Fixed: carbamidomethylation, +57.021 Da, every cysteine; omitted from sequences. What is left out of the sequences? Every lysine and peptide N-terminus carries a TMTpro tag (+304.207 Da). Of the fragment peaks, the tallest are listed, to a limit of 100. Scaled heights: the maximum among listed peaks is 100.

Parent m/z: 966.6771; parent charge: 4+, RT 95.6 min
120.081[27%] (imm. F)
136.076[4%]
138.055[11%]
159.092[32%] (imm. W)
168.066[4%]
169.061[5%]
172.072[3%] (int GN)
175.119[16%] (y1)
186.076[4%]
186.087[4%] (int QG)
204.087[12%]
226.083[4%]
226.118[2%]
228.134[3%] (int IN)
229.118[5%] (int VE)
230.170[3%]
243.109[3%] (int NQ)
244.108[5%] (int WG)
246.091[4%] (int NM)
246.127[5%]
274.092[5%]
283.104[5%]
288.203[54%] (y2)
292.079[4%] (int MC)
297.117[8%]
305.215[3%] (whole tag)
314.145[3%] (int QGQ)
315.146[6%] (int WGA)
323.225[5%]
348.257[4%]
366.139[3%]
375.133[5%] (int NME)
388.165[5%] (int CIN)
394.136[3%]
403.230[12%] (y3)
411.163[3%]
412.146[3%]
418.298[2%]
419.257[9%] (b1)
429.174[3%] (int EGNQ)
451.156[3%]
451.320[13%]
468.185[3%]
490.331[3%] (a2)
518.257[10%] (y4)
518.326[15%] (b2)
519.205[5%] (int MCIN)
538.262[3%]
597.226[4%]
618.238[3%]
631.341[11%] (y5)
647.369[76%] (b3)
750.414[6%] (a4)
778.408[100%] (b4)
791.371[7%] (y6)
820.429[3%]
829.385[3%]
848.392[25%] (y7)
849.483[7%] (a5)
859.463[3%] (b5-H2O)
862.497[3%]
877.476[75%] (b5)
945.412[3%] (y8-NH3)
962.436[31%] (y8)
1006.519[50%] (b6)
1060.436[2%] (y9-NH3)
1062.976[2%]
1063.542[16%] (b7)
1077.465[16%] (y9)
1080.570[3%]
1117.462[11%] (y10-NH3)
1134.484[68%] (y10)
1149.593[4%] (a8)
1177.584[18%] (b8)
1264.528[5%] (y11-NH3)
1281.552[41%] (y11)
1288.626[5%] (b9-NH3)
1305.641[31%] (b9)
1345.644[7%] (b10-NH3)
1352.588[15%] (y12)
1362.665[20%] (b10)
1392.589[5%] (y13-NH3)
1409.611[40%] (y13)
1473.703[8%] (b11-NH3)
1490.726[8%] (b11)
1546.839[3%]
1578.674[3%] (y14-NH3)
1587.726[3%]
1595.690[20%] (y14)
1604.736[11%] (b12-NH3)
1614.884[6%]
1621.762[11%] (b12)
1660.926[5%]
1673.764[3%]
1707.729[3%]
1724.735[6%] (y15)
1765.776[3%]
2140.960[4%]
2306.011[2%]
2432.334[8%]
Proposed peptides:
#1 NVEMVEGNQGQMCINMEWGAFGDNGCLDDIR [very strong]
Protein: Hexokinase-1 (Hk1, P05708); Residues: 692-722; Taxon: Rattus norvegicus; Order not shown by the fragments: C13-M16

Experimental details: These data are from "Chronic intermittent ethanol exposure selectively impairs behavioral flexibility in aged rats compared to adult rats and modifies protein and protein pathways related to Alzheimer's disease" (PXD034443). The sample was obtained from Rattus norvegicus. Conditions of this sample: material: hippocampus; time: young adult (8 weeks old at start); tmt mix: ethanol gavage and water gavage rats; fraction: 16. Digestion: trypsin. For these measurements the instrument was Q Exactive HF.